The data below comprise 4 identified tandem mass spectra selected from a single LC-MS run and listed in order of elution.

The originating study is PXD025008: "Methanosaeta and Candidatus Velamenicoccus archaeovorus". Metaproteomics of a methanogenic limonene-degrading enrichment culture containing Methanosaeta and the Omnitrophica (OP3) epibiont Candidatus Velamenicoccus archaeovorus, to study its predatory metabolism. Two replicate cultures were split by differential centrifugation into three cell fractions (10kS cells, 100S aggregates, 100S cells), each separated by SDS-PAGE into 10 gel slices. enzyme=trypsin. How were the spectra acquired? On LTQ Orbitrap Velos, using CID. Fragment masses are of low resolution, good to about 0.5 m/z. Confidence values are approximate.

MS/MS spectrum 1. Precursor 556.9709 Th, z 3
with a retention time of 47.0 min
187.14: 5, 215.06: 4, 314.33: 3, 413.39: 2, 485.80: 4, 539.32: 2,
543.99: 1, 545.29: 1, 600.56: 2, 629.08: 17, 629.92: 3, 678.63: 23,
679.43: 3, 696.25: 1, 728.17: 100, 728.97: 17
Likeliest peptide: TIVVGLDM[Oxidation]AHEVLQK, 0.90
Theoretical neutral mass: 1667.8916 Da | Mass error: -0.5 ppm | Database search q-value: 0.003 | Observed mass: 1667.891 Da
Marked peaks: [(600.56, "y10++"), (629.08, "y11++"), (678.63, "y12++"), (728.17, "y13++"), (485.80, "y13+++"), (215.06, "b2"), (314.33, "b3"), (413.39, "b4"), (187.14, "a2")]

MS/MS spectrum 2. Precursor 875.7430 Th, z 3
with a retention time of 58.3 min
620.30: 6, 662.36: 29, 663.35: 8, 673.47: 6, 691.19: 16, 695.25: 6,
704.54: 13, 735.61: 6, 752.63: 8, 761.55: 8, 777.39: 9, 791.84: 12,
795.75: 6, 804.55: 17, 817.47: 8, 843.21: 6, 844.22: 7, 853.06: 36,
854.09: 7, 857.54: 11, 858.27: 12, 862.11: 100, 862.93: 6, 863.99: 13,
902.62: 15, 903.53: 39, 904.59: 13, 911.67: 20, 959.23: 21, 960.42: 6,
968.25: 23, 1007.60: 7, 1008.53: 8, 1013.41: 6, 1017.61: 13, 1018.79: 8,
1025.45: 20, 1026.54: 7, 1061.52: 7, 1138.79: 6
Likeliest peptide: EGYEIVLVNSNPATIM[Oxidation]TDPGM[Oxidation]ADR, 0.90
Theoretical neutral mass: 2624.2098 Da | Mass error: -1.0 ppm | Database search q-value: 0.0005 | Observed mass: 2624.207 Da
Marked peaks: [(662.36, "y6"), (777.39, "y7"), (1025.45, "y9"), (620.30, "y11++"), (704.54, "y13++"), (761.55, "y14++"), (862.11, "y16++"), (911.67, "y17++"), (968.25, "y18++"), (1138.79, "y21++"), (804.55, "b7"), (903.53, "b8"), (1017.61, "b9"), (853.06, "y16-H2O++"), (902.62, "y17-H2O++"), (673.47, "b6-H2O"), (735.61, "b14-H2O++"), (1008.53, "y19-H2O++ or y9-NH3"), (663.35, "y6 isotope"), (904.59, "b8 isotope"), (1018.79, "b9 isotope"), (1026.54, "y9 isotope")]

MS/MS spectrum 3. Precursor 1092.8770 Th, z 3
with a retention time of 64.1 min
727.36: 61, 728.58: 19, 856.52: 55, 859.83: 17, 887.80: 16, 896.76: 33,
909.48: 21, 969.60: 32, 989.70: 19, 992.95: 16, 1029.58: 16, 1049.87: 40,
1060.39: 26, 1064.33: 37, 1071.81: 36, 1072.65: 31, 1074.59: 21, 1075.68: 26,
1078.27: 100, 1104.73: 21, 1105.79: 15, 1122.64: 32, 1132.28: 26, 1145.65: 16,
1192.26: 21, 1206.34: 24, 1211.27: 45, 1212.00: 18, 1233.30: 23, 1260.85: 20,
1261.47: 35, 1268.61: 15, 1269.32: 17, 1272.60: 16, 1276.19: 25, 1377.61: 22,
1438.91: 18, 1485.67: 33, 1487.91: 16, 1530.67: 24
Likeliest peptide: IVLVNSNPATIM[Oxidation]TDPGM[Oxidation]ADATYIEPLNVER, 0.90
Theoretical neutral mass: 3275.6054 Da | Mass error: +1.2 ppm | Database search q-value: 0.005 | Observed mass: 3275.609 Da
Marked peaks: [(727.36, "y6"), (856.52, "y7"), (969.60, "y8"), (896.76, "y16++"), (1078.27, "y19++"), (1269.32, "y23++"), (1122.64, "b11"), (1485.67, "b14"), (1211.27, "b23++"), (1104.73, "b11-H2O"), (1145.65, "b22-H2O++"), (1105.79, "b11-H2O isotope")]

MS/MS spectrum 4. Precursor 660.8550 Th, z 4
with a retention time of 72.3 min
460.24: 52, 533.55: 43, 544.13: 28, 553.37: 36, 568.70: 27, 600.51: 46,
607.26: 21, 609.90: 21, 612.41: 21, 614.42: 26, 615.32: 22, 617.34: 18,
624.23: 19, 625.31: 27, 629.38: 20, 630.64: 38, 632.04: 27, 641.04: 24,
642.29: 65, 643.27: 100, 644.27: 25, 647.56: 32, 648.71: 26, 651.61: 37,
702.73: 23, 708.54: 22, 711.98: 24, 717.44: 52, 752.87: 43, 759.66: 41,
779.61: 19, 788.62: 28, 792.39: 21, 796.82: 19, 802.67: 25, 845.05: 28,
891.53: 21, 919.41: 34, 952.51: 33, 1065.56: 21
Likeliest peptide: LAQIGEAVGIIAAQSIGEPGTQLTM[Oxidation]R, 0.90
Theoretical neutral mass: 2639.3953 Da | Mass error: -1.6 ppm | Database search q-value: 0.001 | Observed mass: 2639.391 Da
Marked peaks: [(919.41, "y8"), (460.24, "y8++"), (553.37, "y10++"), (609.90, "y11++"), (717.44, "y13++"), (752.87, "y14++"), (788.62, "y15++"), (845.05, "y16++"), (612.41, "b6"), (952.51, "b10"), (1065.56, "b11"), (711.98, "b15++"), (796.82, "b17++"), (708.54, "y13-H2O++"), (759.66, "b16-H2O++")]